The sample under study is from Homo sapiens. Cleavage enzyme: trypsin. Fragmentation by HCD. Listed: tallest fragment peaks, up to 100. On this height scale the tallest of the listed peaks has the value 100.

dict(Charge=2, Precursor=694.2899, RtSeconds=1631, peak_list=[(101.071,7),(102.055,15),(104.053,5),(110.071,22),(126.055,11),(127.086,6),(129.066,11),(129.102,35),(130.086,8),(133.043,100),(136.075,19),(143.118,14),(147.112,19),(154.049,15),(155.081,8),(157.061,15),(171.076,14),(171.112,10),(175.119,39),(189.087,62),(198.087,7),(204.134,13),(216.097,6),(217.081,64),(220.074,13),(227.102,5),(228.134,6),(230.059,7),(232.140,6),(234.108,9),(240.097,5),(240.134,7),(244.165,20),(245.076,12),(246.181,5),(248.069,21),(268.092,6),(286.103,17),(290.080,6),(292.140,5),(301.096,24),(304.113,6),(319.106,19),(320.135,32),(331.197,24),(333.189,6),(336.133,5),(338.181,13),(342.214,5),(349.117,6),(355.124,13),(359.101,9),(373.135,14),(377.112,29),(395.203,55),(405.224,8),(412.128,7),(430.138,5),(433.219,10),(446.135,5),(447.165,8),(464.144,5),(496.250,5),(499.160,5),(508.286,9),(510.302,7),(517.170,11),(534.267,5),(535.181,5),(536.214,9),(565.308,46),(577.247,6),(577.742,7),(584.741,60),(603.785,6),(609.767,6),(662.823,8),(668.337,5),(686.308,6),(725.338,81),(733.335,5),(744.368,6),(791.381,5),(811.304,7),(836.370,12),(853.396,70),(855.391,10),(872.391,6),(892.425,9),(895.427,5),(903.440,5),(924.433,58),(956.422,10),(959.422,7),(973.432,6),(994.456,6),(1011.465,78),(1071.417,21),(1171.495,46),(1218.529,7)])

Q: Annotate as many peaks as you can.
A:
133.043: C(cam) immonium
725.338: y6
1011.465: y9
853.396: y7
217.081: b2
189.087: a2
924.433: y8
395.203: y3
565.308: y5
1171.495: y10
175.119: y1
377.112: b3
301.096: int C[+57.0215]SA-H2O
248.069: int C[+57.0215]S
136.075: Y immonium
319.106: int C[+57.0215]SA
102.055: E immonium
143.118: int GL-CO
338.181: y2
220.074: int C[+57.0215]S-CO
836.370: y7-NH3
517.170: b5-H2O
171.112: int GL
508.286: y4
359.101: b3-H2O
447.165: int C[+57.0215]SAQ
101.071: Q immonium
230.059: int C[+57.0215]S-H2O
577.742: y10-NH3++
349.117: a3
228.134: int GLG
577.247: y10-H2O++
290.080: int EC[+57.0215]
464.144: b4
446.135: b4-H2O
535.181: b5

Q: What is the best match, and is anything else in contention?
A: SEC[+57.0215]SAQC[+57.0215]GLGYR
Estimated probability: 99%

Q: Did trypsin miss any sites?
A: There are none.

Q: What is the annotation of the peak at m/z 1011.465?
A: For m/z 1011.465, the assignment is y9: the last 9 residues (SAQCGLGYR), charge 1+.

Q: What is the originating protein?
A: A disintegrin and metalloproteinase with thrombospondin motifs 9 (ADAMTS9, Q9P2N4), residues 945 to 956.

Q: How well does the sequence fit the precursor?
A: The computed m/z is 694.2901; the error is therefore -0.3 ppm.